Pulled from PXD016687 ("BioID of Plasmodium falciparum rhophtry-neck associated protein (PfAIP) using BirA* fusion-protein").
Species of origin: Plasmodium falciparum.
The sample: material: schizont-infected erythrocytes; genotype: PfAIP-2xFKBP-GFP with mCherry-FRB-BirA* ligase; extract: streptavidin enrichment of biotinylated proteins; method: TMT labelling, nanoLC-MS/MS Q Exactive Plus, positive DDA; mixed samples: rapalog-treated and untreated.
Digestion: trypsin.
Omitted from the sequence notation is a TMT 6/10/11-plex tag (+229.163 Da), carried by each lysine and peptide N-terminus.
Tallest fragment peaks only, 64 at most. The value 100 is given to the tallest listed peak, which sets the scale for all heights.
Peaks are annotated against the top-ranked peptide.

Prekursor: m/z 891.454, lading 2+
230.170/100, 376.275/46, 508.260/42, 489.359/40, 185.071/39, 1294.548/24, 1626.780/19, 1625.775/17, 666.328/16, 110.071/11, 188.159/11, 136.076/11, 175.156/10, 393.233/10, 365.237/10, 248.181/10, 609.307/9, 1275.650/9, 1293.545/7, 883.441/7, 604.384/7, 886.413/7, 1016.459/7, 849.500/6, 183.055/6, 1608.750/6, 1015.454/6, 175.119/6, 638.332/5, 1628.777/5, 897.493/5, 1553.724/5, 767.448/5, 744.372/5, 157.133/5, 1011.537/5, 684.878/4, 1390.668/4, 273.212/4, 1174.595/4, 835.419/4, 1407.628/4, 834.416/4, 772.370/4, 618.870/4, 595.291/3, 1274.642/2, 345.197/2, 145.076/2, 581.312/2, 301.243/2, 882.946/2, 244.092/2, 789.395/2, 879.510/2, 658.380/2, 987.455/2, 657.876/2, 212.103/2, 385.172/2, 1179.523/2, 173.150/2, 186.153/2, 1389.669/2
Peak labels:
376.28	y1
489.36	y2
604.38	y3
767.45	y4
1274.64	y8
1389.67	y9
393.23	b1
508.26	b2
609.31	b3
772.37	b4
886.41	b5
1015.45	b6
1293.55	b8
365.24	a1
581.31	a3
744.37	a4
987.46	a6
882.95	precursor-NH3++
136.08	imm Y
230.17	tag ion
1016.46	b6 M+1
Match: YDTYNEYDLK
Chance of being right: 99%
Elemental formula: C76[13C]8H122N14[15N]2O26
Monoisotopic mass: 1780.8925 Da
Explained intensity: 53%
Bonds covered: 9 of 9
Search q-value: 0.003
Source protein: Uncharacterized protein (PF3D7_0411800, Q9U0H2)
Location: 1188-1197
Measured neutral mass: 1780.893 Da
Residues whose order the peaks leave open: none